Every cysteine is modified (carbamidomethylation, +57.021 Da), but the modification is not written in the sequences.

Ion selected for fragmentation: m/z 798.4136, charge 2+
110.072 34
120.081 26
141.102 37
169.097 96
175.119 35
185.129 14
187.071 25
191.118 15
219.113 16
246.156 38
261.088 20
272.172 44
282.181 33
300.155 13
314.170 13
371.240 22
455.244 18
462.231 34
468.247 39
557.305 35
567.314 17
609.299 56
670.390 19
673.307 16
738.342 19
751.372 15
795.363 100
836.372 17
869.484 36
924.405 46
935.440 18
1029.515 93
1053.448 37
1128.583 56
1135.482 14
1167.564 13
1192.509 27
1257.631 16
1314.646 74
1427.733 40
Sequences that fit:
#1 PALGEVCAQLGEVPR | 0.99
Chemical formula: C68H114N20O22S; Precursor error: -0.7 ppm; Matched intensity: 56%; Cleavages seen: 11 of 14; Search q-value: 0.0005; Observed mass: 1594.813 Da; Order taken from the database: P1-A2, A8-Q9, G11-E12
Peak annotations: 141.10 = a2, 169.10 = b2, 175.12 = y1, 185.13 = AL internal, 187.07 = GE internal, 272.17 = y2, 282.18 = b3, 300.16 = LGE internal, 371.24 = y3, 468.25 = b5, 557.31 = y5, 567.31 = b6, 670.39 = y6, 869.48 = y8, 1029.52 = y9, 1128.58 = y10, 1257.63 = y11, 1314.65 = y12, 1427.73 = y13

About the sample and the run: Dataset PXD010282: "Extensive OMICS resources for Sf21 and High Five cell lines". Species in the dataset: Spodoptera frugiperda and Trichoplusia ni. Sample details: strain: Sf21; material: cells; extract: tryptic peptides, high pH reversed-phase prefractionated; method: MaxQuant Andromeda peak list, HCD FTMS. For digestion, trypsin was used. Processing: isotope clusters collapsed and converted to charge 1; other peaks left as measured.